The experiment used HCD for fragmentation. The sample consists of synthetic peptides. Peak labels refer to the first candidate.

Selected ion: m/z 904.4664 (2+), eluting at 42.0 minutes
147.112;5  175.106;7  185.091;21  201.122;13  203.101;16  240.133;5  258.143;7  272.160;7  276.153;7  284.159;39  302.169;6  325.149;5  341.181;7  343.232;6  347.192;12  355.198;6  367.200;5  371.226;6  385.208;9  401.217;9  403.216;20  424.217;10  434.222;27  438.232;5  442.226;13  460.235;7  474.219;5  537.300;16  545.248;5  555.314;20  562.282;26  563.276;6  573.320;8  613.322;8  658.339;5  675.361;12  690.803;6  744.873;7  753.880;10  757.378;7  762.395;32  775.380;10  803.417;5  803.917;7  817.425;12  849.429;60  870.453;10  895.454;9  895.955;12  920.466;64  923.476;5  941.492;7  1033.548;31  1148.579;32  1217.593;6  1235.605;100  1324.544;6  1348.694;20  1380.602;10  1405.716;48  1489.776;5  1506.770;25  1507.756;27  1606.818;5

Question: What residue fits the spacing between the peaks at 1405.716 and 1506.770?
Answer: Measured gap 101.054 versus residue mass 101.048: a match to threonine (T).

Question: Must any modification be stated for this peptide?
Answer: None.

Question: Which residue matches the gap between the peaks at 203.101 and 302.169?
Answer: The interval measures 99.068 and matches valine (V), residue mass 99.068.

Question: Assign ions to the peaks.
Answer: 147.112 y1+, 175.106 a2+, 185.091 b2-H2O+, 201.122 internal TV, 203.101 b2+, 258.143 y2-H2O+, 272.160 internal TGL, 276.153 y2+, 284.159 b3-H2O+, 302.169 b3+, 347.192 y3+, 371.226 internal VTGL, 385.208 b4-H2O+, 403.216 b4+, 434.222 y4+, 442.226 b5-H2O+, 460.235 b5+, 545.248 y5-NH3+, 555.314 b6-H2O+, 562.282 y5+, 573.320 b6+, 658.339 y6-NH3+, 675.361 y6+, 744.873 y15-H2O++, 753.880 y15++, 757.378 b8-H2O+, 762.395 y7+, 775.380 b8+, 803.417 y16++, 803.917 y16++ M+1, 849.429 y8+, 870.453 b9-H2O+, 895.454 p-H2O++, 895.955 p-NH3++, 920.466 y9+, 941.492 b10-H2O+, 1033.548 y10+, 1148.579 y11+, 1217.593 y12-H2O+, 1235.605 y12+, 1348.694 y13+, 1405.716 y14+, 1506.770 y15+

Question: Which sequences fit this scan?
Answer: {"TTVTGLSDLASSIQSAEK": "99%"}

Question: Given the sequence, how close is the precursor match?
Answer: Taking 904.4678 as the calculated m/z, the error equals -1.6 ppm.

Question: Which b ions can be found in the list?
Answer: b2, b3, b4, b5, b6 and b8.

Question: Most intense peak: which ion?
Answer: For m/z 1235.605, the assignment is y12+: the last 12 residues (SDLASSIQSAEK), charge 1+.

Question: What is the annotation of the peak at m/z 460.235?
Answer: m/z 460.235 is due to b5+, that is, the first 5 residues (TTVTG), charge 1+.